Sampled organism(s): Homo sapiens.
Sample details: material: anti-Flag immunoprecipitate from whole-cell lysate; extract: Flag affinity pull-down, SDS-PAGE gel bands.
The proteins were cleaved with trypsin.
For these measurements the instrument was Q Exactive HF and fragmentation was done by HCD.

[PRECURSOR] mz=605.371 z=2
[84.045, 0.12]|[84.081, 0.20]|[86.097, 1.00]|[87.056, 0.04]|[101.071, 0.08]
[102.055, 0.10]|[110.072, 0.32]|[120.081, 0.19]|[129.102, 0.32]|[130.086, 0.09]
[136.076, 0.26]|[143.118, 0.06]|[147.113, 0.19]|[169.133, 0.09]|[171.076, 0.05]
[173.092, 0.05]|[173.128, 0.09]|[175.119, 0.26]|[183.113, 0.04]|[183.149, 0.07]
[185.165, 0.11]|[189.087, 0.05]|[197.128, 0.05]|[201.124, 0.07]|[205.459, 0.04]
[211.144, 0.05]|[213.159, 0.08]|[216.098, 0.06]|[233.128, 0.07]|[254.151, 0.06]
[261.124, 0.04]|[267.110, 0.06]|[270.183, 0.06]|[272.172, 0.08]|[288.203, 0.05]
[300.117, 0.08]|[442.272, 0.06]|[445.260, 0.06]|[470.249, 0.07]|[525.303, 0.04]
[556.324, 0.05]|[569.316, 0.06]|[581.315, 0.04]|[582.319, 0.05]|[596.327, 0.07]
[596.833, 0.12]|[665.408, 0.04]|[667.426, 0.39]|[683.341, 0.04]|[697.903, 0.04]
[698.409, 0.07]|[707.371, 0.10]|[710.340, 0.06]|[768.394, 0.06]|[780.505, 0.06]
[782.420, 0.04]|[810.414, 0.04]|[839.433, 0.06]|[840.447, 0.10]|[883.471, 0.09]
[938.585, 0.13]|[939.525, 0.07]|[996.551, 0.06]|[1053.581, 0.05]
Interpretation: ASLGTLPLGKPR, 90%
Intensity explained: 31%; Backbone bonds with an ion: 4 of 11; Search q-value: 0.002; Taxon: Homo sapiens; Neutral mass: 1208.727 Da; Order taken from the database: A1-T5, P7-K10
Identified fragments:
imm. K-NH3: 84.081
imm. L/I: 86.097
y1: 175.119
b3-H2O: 254.151
y2: 272.172
b6-H2O: 525.303
y6: 667.426
y7: 780.505